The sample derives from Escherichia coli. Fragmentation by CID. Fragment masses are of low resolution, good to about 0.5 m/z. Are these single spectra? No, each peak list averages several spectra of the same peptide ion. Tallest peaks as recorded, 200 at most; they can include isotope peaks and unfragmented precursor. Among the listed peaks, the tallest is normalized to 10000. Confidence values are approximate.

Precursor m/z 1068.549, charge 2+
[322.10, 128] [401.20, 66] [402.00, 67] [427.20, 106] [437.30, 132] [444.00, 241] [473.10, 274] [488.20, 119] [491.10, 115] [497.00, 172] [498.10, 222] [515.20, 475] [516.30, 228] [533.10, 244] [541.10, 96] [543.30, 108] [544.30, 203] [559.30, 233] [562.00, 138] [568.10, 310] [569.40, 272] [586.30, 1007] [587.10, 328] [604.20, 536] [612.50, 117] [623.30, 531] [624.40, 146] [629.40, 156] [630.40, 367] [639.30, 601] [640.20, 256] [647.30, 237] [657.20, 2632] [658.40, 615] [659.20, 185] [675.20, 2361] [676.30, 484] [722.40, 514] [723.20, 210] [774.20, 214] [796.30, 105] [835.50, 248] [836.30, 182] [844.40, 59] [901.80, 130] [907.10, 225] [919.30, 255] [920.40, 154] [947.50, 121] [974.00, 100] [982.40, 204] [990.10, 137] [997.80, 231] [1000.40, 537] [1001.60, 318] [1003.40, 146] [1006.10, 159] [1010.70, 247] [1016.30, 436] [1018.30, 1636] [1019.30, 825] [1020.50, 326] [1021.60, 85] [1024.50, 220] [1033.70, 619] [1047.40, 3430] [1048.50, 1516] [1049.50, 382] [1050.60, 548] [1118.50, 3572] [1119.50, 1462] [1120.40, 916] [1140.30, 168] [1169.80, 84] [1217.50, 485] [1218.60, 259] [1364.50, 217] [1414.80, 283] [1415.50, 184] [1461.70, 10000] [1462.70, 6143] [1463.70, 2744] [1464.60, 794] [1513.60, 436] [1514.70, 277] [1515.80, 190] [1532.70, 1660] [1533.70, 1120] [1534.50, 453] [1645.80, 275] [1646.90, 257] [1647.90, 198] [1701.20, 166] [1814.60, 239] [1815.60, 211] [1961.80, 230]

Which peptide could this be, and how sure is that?
AASGGFLAPFVAPDIVWDFR
Assignment confidence: 99%
Other contenders: none in contention

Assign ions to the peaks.
322.10 [y2] | 473.10 [b6-H2O] | 491.10 [b6] | 586.30 [b7-H2O] | 604.20 [b7] | 623.30 [y4] | 624.40 [y4+i] | 647.30 [a8] | 657.20 [b8-H2O] | 675.20 [b8] | 676.30 [b8+i] | 835.50 [y6] | 919.30 [b10] | 920.40 [b10+i] | 1000.40 [b11-H2O] | 1001.60 [b11-H2O+i] | 1018.30 [b11] | 1019.30 [b11+i] | 1047.40 [y8] | 1048.50 [y8+i] | 1118.50 [y9] | 1119.50 [y9+i] | 1217.50 [y10] | 1218.60 [y10+i] | 1364.50 [y11] | 1461.70 [y12] | 1462.70 [y12+i] | 1513.60 [b16] | 1532.70 [y13] | 1533.70 [y13+i] | 1645.80 [y14] | 1646.90 [y14+i] | 1961.80 [b19]

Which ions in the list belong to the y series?
y2, y4, y6, y8, y9, y10, y11, y12, y13 and y14.

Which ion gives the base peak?
The identity of the m/z 1461.70 peak is y12: the last 12 residues (PFVAPDIVWDFR), charge 1+.